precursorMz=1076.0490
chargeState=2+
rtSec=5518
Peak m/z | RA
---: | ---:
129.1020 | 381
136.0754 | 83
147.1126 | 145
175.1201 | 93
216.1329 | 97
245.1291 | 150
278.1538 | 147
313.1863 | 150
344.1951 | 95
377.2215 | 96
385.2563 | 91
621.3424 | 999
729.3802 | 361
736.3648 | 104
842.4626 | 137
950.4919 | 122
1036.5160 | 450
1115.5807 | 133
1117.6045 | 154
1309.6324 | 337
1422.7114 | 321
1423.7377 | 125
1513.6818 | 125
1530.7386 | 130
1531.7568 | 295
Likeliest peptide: SKGVDEILC[+57.0215]ISVNDPFVMK (confidence 99%)
PTMs: carbamidomethylation on C9
Formula: C94H155N23O30S2
Calculated mass: 2150.0752 Da
Bonds covered: 9 of 18
Taxon: Solanum lycopersicum
Residues the ladder does not order: S1-K2, G3-I7, C9-I10, S11-N13, P15-F16
Peak identities: y1-H2O at 129.10; y1 at 147.11; b2 at 216.13; int PF at 245.13; y2 at 278.15; int PFV at 344.20; y3 at 377.22; y5 at 621.34; b7 at 729.38; y6 at 736.36; b8 at 842.46; y9 at 1036.52; b10 at 1115.58; y11 at 1309.63; y12 at 1422.71; b14 at 1530.74

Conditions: Taxonomy: Solanum lycopersicum. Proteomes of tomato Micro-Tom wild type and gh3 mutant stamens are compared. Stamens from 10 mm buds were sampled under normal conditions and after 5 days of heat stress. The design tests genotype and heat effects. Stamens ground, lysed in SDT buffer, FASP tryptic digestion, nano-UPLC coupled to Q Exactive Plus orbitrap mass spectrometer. Sample details: strain: Micro-Tom; material: stamens from 10 mm floral buds. enzyme=trypsin.